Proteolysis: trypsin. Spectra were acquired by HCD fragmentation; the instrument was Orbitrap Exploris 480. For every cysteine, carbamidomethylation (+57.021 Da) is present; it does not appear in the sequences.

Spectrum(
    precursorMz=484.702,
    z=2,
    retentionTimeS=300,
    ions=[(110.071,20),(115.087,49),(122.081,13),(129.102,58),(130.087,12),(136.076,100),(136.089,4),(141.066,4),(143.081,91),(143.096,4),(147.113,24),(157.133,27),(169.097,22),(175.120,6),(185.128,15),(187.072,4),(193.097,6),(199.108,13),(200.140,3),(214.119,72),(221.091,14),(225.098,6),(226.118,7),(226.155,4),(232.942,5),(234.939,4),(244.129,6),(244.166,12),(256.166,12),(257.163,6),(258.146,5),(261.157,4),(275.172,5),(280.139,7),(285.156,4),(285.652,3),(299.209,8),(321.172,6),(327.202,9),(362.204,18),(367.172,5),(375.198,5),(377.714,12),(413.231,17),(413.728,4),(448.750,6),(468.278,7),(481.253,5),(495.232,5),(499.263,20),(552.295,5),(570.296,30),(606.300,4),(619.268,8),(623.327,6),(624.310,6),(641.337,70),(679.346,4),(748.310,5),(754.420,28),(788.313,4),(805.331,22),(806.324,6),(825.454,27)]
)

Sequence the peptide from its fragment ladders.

Neutral mass 967.389 Da (precursor m/z 484.702, 2+).

y series read C-terminus first; origin at water plus a proton (19.018):
y1 147.113: +128.095 = K
y2 261.157: +114.044 = N
y3 375.198: +114.041 = N
y5 619.268: +244.070 = a gap that fits D + E, or M(+15.99) + P (order open)
y6 748.310: +129.042 = E
y7 805.331: +57.021 = G
Delta mass, final y ion to intact peptide (MH+): 163.07 = Y

The steps fix YGE(244.070 Da)NNK, where a mass stands for residues that they leave open.

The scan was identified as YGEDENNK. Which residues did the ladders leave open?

244.070 = DE (calculated 244.070)
Calculated mass 967.388 Da; observed 967.389 Da.

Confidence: 99%
What each peak is: {"129.102": "y1-H2O", "130.087": "y1-NH3", "136.076": "immonium Y", "147.113": "y1", "193.097": "a2", "221.091": "b2", "244.129": "y2-NH3", "261.157": "y2", "375.198": "y3", "619.268": "y5", "748.310": "y6", "805.331": "y7"}